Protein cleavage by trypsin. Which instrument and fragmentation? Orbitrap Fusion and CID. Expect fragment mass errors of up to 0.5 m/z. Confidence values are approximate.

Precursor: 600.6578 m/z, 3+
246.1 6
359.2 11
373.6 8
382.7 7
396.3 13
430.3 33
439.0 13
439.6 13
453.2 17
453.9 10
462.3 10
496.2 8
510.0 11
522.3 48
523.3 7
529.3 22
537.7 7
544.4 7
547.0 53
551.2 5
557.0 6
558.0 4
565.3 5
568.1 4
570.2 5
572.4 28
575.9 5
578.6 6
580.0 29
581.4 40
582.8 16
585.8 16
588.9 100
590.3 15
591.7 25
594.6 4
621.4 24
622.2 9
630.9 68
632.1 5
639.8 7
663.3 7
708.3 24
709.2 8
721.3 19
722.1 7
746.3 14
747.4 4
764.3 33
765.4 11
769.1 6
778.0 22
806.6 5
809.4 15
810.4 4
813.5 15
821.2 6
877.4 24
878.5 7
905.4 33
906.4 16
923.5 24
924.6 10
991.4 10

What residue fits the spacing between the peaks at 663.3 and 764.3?
Delta = 101.0; match: threonine (T) (residue mass 101.0).

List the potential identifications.
[+229.1629]-GFGGDTLNTSVYIAR - secure, 99%

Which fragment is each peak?
y2+ 246.1
y3+ 359.2
y4+ 522.3
y5+ 621.4
y6+ 708.3
y7+ 809.4
y8+ 923.5
y8++ 462.3
b5+ 663.3
b6+ 764.3
b7+ 877.4
b8+ 991.4
b8++ 496.2
b9++ 547.0
b10++ 590.3
b11++ 639.8
b12++ 721.3
b13++ 778.0
b14++ 813.5
y7-H2O++ 396.3
y8-H2O++ 453.2
b6-H2O+ 746.3
b7-H2O++ 430.3
b9-H2O++ 537.7
b10-H2O++ 581.4
b11-H2O++ 630.9
y4+ M+1 523.3
y5+ M+1 622.2
y6+ M+1 709.2
b6-H2O+ M+1 747.4
b6+ M+1 765.4
y7+ M+1 810.4
b7+ M+1 878.5
y8+ M+1 924.6

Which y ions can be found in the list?
y2, y3, y4, y5, y6, y7 and y8.

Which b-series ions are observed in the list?
b5, b6, b7, b8, b9, b10, b11, b12, b13 and b14.